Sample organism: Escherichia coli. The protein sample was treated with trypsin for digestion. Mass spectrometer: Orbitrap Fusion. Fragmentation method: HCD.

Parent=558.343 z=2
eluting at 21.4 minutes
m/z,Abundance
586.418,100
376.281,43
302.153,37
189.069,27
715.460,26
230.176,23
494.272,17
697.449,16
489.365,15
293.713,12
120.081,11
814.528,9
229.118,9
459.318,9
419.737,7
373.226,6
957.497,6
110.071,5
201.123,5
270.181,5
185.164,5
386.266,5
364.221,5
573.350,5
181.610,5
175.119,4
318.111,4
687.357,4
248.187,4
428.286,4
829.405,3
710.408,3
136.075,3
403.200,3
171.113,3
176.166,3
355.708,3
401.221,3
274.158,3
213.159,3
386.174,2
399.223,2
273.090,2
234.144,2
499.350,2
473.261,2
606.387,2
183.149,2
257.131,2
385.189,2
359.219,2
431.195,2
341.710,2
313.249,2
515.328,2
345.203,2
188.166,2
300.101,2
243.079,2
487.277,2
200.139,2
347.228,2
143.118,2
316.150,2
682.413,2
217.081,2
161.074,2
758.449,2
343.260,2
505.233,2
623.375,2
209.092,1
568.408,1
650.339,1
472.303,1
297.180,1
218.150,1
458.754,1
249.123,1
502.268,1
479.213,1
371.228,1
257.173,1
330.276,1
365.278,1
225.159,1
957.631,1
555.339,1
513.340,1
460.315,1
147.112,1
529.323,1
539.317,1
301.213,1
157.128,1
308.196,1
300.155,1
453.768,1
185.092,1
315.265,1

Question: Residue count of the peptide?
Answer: 8 amino acid residues.

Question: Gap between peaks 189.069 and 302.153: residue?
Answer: Observed 113.084, residue mass 113.084, matched to leucine or isoleucine (L/I).

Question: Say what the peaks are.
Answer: 143.118 is int GL-CO; 161.074 is a(2); 171.113 is int GL; 185.164 is int LV-CO; 189.069 is b(2); 201.123 is int VE-CO; 213.159 is int LV; 229.118 is int VE; 270.181 is int GLV; 274.158 is a(3); 302.153 is b(3); 373.226 is a(4); 376.281 is y(1); 399.223 is int GLVE; 401.221 is b(4); 489.365 is y(2); 568.408 is y(3)-H2O; 586.418 is y(3); 697.449 is y(4)-H2O; 715.460 is y(4); 814.528 is y(5)

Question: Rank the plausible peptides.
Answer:
1. MGLVEPLK[TMT6plex] [near certain]